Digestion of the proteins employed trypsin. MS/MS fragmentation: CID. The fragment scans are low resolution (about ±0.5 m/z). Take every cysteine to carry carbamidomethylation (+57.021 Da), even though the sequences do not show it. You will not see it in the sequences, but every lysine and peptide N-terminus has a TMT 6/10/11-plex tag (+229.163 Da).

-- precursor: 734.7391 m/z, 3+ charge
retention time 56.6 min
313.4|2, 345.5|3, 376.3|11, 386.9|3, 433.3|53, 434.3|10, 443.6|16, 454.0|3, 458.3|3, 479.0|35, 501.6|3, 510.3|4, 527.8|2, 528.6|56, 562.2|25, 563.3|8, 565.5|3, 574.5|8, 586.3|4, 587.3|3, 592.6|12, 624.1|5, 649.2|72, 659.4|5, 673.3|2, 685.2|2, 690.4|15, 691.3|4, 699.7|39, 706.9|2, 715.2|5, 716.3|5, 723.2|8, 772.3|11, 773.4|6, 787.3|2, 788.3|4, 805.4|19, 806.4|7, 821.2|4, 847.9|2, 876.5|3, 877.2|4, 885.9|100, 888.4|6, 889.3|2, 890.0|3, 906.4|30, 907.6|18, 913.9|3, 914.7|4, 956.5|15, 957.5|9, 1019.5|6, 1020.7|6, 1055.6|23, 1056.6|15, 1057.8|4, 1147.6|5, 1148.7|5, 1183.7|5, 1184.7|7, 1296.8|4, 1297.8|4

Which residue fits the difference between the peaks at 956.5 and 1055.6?
Here the gap is 99.1, a match for valine (V) with its residue mass of 99.1.

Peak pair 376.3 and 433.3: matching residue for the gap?
The difference is 57.0, which corresponds to glycine (G), residue mass 57.0.

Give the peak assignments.
376.3,y1+
433.3,y2+
434.3,y2+ isotope
479.0,b8++
510.3,y7++
528.6,b9++
562.2,y3+
563.3,y3+ isotope
574.5,y8++
592.6,b10++
624.1,y9++
649.2,b11++
673.3,y4-NH3+
690.4,y4+
691.3,y4+ isotope
699.7,b12++
772.3,b6+ or y12++
805.4,y5+
806.4,y5+ isotope
876.5,b15-H2O++
885.9,b15++
888.4,y6-H2O+
889.3,y6-H2O+ isotope
906.4,y6+
907.6,y6+ isotope
913.9,b16++
956.5,b8+
957.5,b8+ isotope
1019.5,y7+
1055.6,b9+
1056.6,b9+ isotope
1147.6,y8+
1183.7,b10+
1296.8,b11+

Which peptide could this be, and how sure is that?
1. DAGEGLLAVQITDQEGK | very strong

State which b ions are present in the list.
b8, b9, b10, b11, b12, b15 and b16.